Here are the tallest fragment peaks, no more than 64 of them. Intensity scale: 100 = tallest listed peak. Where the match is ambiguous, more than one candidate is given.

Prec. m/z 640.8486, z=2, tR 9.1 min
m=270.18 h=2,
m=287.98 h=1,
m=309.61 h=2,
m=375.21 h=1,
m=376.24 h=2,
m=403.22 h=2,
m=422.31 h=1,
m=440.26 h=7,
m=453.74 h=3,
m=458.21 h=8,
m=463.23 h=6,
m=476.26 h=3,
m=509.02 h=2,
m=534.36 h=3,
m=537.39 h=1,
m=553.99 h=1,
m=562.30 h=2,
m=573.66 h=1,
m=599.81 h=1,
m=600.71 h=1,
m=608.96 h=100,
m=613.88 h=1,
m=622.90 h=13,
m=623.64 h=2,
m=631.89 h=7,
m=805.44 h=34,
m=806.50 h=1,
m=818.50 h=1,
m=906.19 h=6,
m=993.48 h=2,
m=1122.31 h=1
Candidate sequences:
- SSLSTPSSASK[TMT6plex] (very high, 99%)
Modifications: a TMT 6/10/11-plex tag on K11 | Chemical formula: C50[13C]4H94N13[15N]O21 | Precursor error: +0.3 ppm | Share of listed intensity explained: 32% | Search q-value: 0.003 | From protein: CD2-associated protein (Cd2ap, Q9JLQ0) | Position in protein: 545-555 | Species: Mus musculus | Observed mass: 1279.683 Da
Assignments:
m=270.18 h=2 unknown,
m=287.98 h=1 unknown,
m=309.61 h=2 unknown,
m=375.21 h=1 unknown,
m=376.24 h=2 y(1)+,
m=403.22 h=2 unknown,
m=422.31 h=1 unknown,
m=440.26 h=7 unknown,
m=453.74 h=3 y(7)++,
m=458.21 h=8 b(5)-H2O+,
m=463.23 h=6 y(2)+,
m=476.26 h=3 b(5)+,
m=509.02 h=2 unknown,
m=534.36 h=3 y(3)+,
m=537.39 h=1 unknown,
m=553.99 h=1 unknown,
m=562.30 h=2 unknown,
m=573.66 h=1 unknown,
m=599.81 h=1 unknown,
m=600.71 h=1 unknown,
m=608.96 h=100 unknown,
m=613.88 h=1 unknown,
m=622.90 h=13 unknown,
m=623.64 h=2 unknown,
m=631.89 h=7 precursor-H2O++,
m=805.44 h=34 y(6)+,
m=806.50 h=1 y(6)+ isotope,
m=818.50 h=1 unknown,
m=906.19 h=6 unknown,
m=993.48 h=2 y(8)+,
m=1122.31 h=1 unknown

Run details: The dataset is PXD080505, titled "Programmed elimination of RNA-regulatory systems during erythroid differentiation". The study covers Homo sapiens and Mus musculus. Experimental condition: material: sorted blood reticulocytes; method: TMT multiplexed, SPS-MS3 with FAIMS; fraction: BPRP fraction 07. Cleavage enzyme: trypsin. Tandem mass spectra were obtained by CID. Fragments were measured at unit resolution, so match them within 0.5 m/z.